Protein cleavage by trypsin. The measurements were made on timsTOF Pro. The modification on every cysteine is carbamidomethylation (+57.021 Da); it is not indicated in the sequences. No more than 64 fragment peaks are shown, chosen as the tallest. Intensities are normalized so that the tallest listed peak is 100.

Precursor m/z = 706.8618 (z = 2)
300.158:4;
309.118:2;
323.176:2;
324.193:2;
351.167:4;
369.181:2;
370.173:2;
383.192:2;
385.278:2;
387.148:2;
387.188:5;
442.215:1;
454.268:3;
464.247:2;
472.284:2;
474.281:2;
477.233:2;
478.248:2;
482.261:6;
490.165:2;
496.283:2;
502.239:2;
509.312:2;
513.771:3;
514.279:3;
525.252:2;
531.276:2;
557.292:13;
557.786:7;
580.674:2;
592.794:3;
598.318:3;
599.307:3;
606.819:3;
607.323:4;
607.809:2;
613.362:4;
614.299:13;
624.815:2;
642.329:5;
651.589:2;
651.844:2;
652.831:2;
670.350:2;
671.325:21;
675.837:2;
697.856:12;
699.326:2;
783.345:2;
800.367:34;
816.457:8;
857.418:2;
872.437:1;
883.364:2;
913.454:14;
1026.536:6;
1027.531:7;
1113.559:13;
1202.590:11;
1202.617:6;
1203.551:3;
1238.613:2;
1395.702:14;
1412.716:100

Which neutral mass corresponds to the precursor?
Computed: 1411.709 Da. Method: (m/z − 1.00728) × 2.

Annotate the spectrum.
477.233 y(4); 614.299 y(5); 671.325 y(6); 800.367 y(7); 913.454 y(8); 1026.536 y(9); 513.771 y(9)++; 1113.559 y(10); 557.292 y(10)++; 606.819 y(11)++; 642.329 y(12)++; 300.158 b(3); 387.188 b(4); 613.362 b(6); 1238.613 b(12); 783.345 y(7)-NH3; 598.318 y(11)-NH3++; 369.181 b(4)-H2O; 482.261 b(5)-H2O; 697.856 p-H2O++; 1412.716 p; 607.323 y(11)++ M+1; 1027.531 y(9) M+1

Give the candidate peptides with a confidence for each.
EAVSLLEGHNSTR [99%]

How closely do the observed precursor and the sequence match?
The calculated m/z equals 706.8601; accordingly, the error equals +2.5 ppm.